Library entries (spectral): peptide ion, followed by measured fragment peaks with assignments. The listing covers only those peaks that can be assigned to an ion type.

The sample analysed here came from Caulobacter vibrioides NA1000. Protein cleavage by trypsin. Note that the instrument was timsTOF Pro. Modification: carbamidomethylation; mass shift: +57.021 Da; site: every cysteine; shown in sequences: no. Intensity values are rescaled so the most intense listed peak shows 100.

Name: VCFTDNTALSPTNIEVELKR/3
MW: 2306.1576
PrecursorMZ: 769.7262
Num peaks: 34
260.104 18 b2+
407.174 9 b3+
508.224 7 b4+
545.337 8 y4+
643.359 10 y11++
643.859 12 y11++ isotope
644.406 8 y5+
737.290 5 b6+
773.449 17 y6+
820.325 5 b7-H2O+
838.341 4 b7+
886.533 8 y7+
891.355 7 b8-H2O+
909.376 4 b8+
951.002 7 y17++
951.501 10 y17++ isotope
1000.573 5 y8+
1022.459 5 b9+
1091.473 4 b10-H2O+
1101.621 4 y9+
1181.650 4 y10-NH3+
1198.680 47 y10+
1285.711 4 y11+
1286.709 6 y11+ isotope
1398.793 12 y12+
1469.838 11 y13+
1684.916 11 y15+
1799.949 21 y16+
1882.972 6 y17-H2O+
2030.045 19 y18-H2O+
2048.065 100 y18+
2191.083 6 y19-NH3+
2208.101 23 y19+
2307.171 34 prec+
Confidence in the match: high, 99%

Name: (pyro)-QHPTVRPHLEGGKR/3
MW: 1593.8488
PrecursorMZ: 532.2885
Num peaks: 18
221.104 4 a2+
249.097 20 b2+
398.730 3 y7++
400.225 2 y4-NH3+
417.245 12 y11+++
417.262 4 y4+
468.744 3 b8++
526.289 3 prec-H2O+++
546.299 6 y5+
574.834 2 y10++
625.360 5 y11++
659.389 7 y6+
664.878 4 y12-H2O++
665.373 8 y12-NH3++
710.875 2 b13++
893.501 6 y8+
1346.765 100 y12+
1594.856 85 prec+
Confidence in the match: high, 99%

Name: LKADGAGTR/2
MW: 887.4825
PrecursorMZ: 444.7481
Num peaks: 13
242.187 3 b2+
295.208 4 b3-H2O+
315.167 3 int. KAD
379.200 3 y8-H2O++
387.195 3 y4-NH3+
388.207 10 y8++
404.232 3 y4+
461.245 30 y5+
558.266 3 y6-H2O+
576.273 22 y6+
629.289 8 y7-H2O+
647.309 100 y7+
775.401 11 y8+
Confidence in the match: high, 99%

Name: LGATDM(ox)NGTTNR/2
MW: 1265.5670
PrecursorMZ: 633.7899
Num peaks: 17
242.148 10 b3+
390.208 13 y3+
458.223 7 b5+
491.261 4 y4+
504.706 6 y9-NH3++
548.274 12 y5+
548.740 14 y10++
577.245 4 y11++
587.254 5 b6-H2O+
625.285 9 prec-NH3++
662.320 39 y6+
745.353 11 y7-CH4SO+
809.348 11 y7+
924.382 32 y8+
1025.432 33 y9+
1078.443 18 y10-H2O+
1266.575 100 prec+
Confidence in the match: high, 99%